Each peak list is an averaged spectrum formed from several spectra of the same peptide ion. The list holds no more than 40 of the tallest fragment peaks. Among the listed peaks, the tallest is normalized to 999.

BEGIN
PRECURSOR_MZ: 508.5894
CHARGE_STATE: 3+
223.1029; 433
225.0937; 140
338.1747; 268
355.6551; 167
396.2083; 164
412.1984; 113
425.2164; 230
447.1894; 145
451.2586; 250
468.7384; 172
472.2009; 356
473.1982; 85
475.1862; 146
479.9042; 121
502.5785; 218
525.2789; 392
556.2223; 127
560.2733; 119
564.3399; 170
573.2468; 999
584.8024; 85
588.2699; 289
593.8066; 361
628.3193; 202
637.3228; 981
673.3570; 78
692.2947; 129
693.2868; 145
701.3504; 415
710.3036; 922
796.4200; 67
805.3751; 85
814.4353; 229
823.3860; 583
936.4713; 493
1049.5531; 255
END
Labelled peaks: 472.2009 is y3 +C(+57.02)HR | 573.2468 is y4 +T | 710.3036 is y5 +H | 355.6551 is y5++ | 823.3860 is y6 +I | 412.1984 is y6++ | 936.4713 is y7 +L | 468.7384 is y7++ | 1049.5531 is y8 +L | 525.2789 is y8++ | 593.8066 is y9++ +H | 396.2083 is y9+++ | 637.3228 is y10++ +S | 425.2164 is y10+++ | 475.1862 is b4 | 588.2699 is b5 +L | 701.3504 is b6 +L | 814.4353 is b7 +I | 556.2223 is y4-NH3 | 692.2947 is y5-H2O | 805.3751 is y6-H2O | 584.8024 is y9-H2O++ | 628.3193 is y10-H2O++ | 796.4200 is b7-H2O | 223.1029 is a2 | 447.1894 is a4 | 560.2733 is a5 | 673.3570 is a6 | 502.5785 is prec-H2O+++ | 225.0937 is internal SH | 338.1747 is internal SHL | 451.2586 is internal SHLL | 473.1982 is y3 isotope
Best hit: SYSHLLIHTC(+57.02)HR
Conf.: confident, 99%
Other candidates: none
Modifications: carbamidomethylation on C10
Source protein: Malate synthase, glyoxysomal (LIP, P49081)
Residues: 320-331
Protein's organism: Zea mays

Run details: Sample species: Zea mays. The peptide ions were fragmented by CID.